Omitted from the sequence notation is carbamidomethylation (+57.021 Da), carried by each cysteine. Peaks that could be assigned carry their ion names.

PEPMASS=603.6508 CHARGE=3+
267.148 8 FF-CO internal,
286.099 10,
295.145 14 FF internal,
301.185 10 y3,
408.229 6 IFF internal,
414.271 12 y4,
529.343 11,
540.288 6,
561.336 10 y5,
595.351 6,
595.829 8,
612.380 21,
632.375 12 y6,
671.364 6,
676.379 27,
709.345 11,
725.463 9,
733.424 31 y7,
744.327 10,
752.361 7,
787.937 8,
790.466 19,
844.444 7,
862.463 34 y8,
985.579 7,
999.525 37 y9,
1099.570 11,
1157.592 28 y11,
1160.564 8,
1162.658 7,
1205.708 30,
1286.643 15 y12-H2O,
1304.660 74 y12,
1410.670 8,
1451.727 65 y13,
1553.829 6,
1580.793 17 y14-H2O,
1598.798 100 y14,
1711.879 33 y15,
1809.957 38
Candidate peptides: {"PIFFFGTHETAFLGPK": 0.99}
Monoisotopic mass: 1807.9297 Da | Precursor error: +0.5 ppm | Backbone bonds with an ion: 12 of 15 | Order taken from the database: G6-T7, G14-K16

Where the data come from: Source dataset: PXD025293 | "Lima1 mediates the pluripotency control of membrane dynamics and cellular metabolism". Taxonomy: Mus musculus. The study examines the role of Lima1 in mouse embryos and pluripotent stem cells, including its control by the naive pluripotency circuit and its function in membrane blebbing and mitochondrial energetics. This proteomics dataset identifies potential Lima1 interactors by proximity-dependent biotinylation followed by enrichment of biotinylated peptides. Conditions of this sample: treatment: proximity-dependent biotinylation of Lima1 interactors; extract: anti-biotin antibody enrichment of biotinylated peptides. Digested with trypsin. Mass spectrometer: timsTOF Pro. Processing: isotope clusters collapsed and converted to charge 1; other peaks left as measured.